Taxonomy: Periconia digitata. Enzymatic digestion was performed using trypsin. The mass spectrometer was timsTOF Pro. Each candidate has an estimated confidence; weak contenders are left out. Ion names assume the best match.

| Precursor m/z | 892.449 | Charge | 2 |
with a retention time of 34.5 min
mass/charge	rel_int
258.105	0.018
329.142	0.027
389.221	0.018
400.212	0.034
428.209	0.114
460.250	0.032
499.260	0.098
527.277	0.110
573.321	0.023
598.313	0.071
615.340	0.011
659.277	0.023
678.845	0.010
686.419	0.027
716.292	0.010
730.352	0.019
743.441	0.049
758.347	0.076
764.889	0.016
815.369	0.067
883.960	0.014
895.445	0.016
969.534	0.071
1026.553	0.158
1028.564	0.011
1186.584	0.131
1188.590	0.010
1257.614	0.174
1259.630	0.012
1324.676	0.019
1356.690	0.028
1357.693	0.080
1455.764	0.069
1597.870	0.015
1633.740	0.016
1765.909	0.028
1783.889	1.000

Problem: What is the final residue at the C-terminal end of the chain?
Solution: R, arginine.

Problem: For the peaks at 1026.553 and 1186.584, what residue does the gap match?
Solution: They sit 160.031 apart, and that matches cysteine (C) with carbamidomethylation (residue mass 160.031).

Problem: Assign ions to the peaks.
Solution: 389.221 = y3 | 460.250 = y4 | 686.419 = y6 | 743.441 = y7 | 969.534 = y9 | 1026.553 = y10 | 1186.584 = y11 | 1257.614 = y12 | 1356.690 = y13 | 678.845 = y13++ | 1455.764 = y14 | 258.105 = b3 | 329.142 = b4 | 428.209 = b5 | 527.277 = b6 | 598.313 = b7 | 758.347 = b8 | 815.369 = b9 | 1324.676 = b14 | 730.352 = a8 | 1783.889 = parent

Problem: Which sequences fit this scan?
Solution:
* GEAAVVAC(+57.02)GPEGLLADVR | 0.99

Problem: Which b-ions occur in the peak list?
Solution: b3, b4, b5, b6, b7, b8, b9 and b14.

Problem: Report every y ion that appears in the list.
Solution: y3, y4, y6, y7, y9, y10, y11, y12, y13 and y14.

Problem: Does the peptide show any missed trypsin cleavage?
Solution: It has none.

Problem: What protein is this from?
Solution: ferric-chelate reductase (NADPH) (PDIGIT_LOCUS12395, A0A9W4XP79), residues 672 to 689.